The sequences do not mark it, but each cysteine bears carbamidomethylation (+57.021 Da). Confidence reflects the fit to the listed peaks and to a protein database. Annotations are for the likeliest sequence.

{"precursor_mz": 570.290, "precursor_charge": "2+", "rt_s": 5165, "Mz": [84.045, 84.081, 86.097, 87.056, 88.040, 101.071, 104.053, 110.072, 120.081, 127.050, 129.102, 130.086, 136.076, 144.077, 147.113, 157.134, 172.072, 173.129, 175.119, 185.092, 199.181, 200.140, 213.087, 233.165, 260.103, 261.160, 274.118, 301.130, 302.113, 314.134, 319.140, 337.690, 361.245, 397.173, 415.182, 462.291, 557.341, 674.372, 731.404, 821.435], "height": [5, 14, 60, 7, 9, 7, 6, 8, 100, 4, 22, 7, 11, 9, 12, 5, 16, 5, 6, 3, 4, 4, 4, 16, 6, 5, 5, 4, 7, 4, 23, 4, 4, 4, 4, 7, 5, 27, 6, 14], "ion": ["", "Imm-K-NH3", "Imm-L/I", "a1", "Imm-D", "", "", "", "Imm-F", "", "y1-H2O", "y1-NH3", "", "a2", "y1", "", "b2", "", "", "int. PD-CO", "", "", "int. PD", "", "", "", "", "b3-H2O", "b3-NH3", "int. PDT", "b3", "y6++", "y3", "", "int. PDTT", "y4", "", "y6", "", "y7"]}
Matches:
1) NGFFPDTTLK (secure, 99%)
Mods: none
Chemical formula: C53H78N12O16
Theoretical neutral mass: 1138.5659 Da
Explained intensity: 76%
Observed mass: 1138.565 Da
Order not shown by the fragments: N1-G2, P5-D6, T8-L9

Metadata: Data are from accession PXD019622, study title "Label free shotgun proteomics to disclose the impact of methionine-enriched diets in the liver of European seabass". This sample is of Dicentrarchus labrax origin. Conditions of this sample: material: liver; time: 85 days of feeding. Enzymatic digestion was performed using trypsin. The mass spectrometer used for acquisition was Q Exactive.